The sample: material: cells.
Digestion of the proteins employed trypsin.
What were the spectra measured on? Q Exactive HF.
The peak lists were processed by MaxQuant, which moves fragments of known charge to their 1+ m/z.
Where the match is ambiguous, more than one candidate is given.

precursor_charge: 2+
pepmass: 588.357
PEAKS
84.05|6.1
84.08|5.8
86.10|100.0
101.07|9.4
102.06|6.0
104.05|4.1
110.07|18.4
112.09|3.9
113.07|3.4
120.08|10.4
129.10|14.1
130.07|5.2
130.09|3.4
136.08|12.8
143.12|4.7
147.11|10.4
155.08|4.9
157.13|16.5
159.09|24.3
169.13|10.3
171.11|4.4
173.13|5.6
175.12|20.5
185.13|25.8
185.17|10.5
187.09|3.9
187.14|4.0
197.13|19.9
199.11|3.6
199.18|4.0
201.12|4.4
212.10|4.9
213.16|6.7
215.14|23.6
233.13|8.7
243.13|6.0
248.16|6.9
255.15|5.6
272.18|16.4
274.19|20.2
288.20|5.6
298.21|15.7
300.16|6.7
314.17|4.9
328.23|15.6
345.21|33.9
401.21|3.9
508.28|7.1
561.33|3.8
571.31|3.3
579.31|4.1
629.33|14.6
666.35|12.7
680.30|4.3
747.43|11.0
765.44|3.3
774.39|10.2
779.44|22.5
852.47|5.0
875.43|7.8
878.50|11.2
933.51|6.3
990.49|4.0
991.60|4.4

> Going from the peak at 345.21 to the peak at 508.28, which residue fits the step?
Gap of 163.07 observed, consistent with residue mass 163.06 for tyrosine (Y).

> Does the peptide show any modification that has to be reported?
No, none.

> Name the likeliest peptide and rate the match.
1. LALVLSAYPTK	0.99

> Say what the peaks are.
84.08 immonium K-NH3
86.10 immonium L/I
129.10 y1-H2O
130.09 y1-NH3
136.08 immonium Y
147.11 y1
157.13 a2
171.11 int. PT-CO
173.13 int. LS-CO
185.13 b2
185.17 int. LV-CO
199.11 int. PT
201.12 int. LS
213.16 int. LV
248.16 y2
298.21 b3
345.21 y3
508.28 y4
579.31 y5
666.35 y6
779.44 y7
878.50 y8

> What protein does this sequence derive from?
Aerobic cobaltochelatase subunit CobN (cobN, A0ABY3Z2L9), residues 352 to 362.